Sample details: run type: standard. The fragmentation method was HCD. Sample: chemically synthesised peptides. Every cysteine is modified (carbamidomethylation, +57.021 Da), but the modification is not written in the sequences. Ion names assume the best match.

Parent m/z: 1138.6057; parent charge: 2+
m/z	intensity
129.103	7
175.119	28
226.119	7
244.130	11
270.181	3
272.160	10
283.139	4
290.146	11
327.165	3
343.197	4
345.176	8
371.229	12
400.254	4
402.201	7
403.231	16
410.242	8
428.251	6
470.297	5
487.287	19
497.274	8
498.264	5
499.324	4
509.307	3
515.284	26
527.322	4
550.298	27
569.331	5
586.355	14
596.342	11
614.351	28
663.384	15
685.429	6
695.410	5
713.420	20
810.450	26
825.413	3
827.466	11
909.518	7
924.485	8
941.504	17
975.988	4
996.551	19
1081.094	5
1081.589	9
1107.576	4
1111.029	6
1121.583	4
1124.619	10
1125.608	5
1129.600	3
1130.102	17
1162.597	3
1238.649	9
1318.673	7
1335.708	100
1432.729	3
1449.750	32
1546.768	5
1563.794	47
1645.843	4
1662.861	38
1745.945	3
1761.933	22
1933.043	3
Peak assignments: 175.119 y1, 226.119 b2-H2O, 244.130 b2, 270.181 internal GIV, 272.160 internal TGI, 290.146 y2, 327.165 b3-H2O, 345.176 b3, 371.229 internal TGIV, 400.254 internal KTGI, 402.201 b4, 403.231 y3, 487.287 a5, 497.274 b5-H2O, 515.284 b5, 550.298 y4, 586.355 a6, 596.342 b6-H2O, 614.351 b6, 663.384 y5, 685.429 a7, 695.410 b7-H2O, 713.420 b7, 810.450 y6, 827.466 b8, 909.518 y7, 924.485 b9-NH3, 941.504 b9, 996.551 y8, 1081.094 y19++, 1081.589 y19++ isotope, 1107.576 y9-NH3, 1124.619 y9, 1129.600 precursor-H2O++, 1130.102 precursor-NH3++, 1238.649 y10, 1318.673 y11-NH3, 1335.708 y11, 1432.729 y12-NH3, 1449.750 y12, 1546.768 y13-NH3, 1563.794 y13, 1645.843 y14-NH3, 1662.861 y14, 1761.933 y15
Best hit: DKTGIVVNNPNQSVFLFIDR (confidence 99%)
Theoretical neutral mass: 2275.1961 Da
Bonds covered: 19 of 19
Neutral mass: 2275.197 Da
Order not fixed by the main ion series: none